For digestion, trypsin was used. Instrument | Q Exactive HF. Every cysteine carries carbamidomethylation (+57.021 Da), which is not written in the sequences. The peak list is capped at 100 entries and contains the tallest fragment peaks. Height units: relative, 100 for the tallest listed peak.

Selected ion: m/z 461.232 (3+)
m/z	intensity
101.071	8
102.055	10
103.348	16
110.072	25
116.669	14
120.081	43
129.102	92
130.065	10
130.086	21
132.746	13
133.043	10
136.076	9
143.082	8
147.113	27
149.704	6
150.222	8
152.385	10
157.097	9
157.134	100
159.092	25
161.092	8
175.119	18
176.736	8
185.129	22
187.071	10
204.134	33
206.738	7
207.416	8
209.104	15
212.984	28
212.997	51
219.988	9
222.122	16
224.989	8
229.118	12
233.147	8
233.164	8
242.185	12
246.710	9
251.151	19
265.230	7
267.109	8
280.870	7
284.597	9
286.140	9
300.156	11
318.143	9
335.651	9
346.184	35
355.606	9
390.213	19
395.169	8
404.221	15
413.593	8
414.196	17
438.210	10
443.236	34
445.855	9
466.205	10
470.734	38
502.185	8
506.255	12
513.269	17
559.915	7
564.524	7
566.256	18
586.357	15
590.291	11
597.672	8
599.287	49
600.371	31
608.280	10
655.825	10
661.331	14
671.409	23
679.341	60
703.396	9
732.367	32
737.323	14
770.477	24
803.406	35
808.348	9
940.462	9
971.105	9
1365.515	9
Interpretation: not identified